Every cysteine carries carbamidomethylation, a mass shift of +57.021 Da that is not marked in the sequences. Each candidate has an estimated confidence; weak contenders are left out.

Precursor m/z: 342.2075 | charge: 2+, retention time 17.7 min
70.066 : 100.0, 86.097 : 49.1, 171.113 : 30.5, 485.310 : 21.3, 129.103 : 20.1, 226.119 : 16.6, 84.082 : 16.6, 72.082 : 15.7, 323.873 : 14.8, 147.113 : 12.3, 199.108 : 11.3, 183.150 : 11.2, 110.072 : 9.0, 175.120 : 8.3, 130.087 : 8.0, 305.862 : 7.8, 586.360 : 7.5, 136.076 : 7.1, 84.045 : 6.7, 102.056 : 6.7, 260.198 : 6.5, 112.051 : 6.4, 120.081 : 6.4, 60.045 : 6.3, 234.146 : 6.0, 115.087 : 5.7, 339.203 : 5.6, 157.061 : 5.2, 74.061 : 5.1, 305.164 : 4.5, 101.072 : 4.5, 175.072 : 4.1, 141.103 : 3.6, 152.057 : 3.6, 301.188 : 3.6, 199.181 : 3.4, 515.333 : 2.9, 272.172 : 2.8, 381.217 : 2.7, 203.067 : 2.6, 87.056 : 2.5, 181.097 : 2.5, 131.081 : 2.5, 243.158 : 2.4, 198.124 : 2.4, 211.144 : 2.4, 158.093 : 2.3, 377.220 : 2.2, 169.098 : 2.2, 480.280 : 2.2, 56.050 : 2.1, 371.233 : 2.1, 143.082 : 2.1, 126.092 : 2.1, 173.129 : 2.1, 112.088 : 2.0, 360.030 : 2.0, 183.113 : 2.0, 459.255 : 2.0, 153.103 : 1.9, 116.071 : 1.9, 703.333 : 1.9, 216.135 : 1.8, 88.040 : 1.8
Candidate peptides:
- AASPPLK: 0.75
Precursor neutral mass: 682.400 Da
Peak labels: 147.113 -> y1, 260.198 -> y2, 143.082 -> b2, 129.103 -> y1-H2O, 130.087 -> y1-NH3, 115.087 -> a2, 60.045 -> imm S, 70.066 -> imm P, 84.082 -> imm K-NH3, 86.097 -> imm L/I

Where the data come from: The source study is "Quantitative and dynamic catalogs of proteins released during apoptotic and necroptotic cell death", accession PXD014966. Sample origin: Homo sapiens. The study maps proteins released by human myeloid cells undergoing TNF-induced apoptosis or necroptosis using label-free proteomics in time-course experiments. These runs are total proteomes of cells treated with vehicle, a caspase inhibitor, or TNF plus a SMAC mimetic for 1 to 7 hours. Conditions of this sample: time: 1 h; method: label-free. Proteins were cut into peptides with trypsin. Spectra were acquired by HCD fragmentation.